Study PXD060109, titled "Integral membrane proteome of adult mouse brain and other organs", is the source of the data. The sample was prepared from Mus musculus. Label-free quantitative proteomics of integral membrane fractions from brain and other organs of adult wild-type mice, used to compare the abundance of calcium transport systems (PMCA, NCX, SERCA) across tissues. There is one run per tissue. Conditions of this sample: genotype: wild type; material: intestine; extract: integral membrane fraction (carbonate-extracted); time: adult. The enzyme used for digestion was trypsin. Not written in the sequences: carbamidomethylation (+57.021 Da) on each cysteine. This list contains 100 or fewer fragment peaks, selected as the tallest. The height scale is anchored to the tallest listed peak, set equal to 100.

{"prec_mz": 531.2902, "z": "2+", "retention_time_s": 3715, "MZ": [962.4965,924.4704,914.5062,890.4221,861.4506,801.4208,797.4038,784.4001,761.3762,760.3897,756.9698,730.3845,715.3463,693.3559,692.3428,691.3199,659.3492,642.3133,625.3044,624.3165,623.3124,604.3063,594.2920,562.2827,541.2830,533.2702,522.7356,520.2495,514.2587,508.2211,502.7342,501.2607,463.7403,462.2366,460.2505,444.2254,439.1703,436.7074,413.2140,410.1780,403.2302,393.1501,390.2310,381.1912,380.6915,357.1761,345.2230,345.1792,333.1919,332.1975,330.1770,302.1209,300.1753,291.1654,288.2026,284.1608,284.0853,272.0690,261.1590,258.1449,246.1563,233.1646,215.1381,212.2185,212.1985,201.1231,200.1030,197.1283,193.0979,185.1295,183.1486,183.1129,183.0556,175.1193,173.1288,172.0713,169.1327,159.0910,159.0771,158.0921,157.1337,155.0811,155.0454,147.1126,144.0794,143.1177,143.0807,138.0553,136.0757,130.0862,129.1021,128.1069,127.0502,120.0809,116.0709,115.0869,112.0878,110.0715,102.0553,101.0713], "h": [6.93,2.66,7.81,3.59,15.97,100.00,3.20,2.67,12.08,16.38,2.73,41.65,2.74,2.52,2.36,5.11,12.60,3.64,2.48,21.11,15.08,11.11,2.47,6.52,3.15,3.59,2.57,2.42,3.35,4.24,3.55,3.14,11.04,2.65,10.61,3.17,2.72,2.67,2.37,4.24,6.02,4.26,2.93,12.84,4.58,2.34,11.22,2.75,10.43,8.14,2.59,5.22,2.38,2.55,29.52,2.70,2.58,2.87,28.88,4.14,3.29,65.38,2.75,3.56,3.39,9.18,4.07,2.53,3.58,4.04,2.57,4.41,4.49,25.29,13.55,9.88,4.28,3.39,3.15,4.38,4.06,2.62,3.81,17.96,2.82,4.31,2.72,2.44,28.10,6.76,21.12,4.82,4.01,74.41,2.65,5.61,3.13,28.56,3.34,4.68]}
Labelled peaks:
| m/z | ion |
|---|---|
| 101.0713 | immonium Q |
| 112.0878 | immonium R-NH3 |
| 115.0869 | int AA-CO |
| 120.0809 | immonium F |
| 143.0807 | int AA |
| 157.1337 | int LA-CO |
| 158.0921 | y1-NH3+ |
| 175.1193 | y1+ |
| 185.1295 | int LA |
| 200.1030 | int AQ |
| 233.1646 | a2+ |
| 261.1590 | b2+ |
| 288.2026 | y2+ |
| 330.1770 | y5++ |
| 332.1975 | b3+ |
| 357.1761 | int QDL |
| 403.2302 | b4+ |
| 514.2587 | b5-NH3+ |
| 659.3492 | b6+ |
| 730.3845 | y6+ |
| 784.4001 | y7-NH3+ |
| 801.4208 | y7+ |
| 914.5062 | y8+ |
Ranking:
1) FLAAQQDLR, 0.99
Modified residues: none | Formula: C47H76N14O14 | Monoisotopic mass: 1060.5665 Da | Precursor mass error: -0.7 ppm | Explained intensity: 48% | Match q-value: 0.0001 | Neutral mass: 1060.566 Da | Order not fixed by the main ion series: none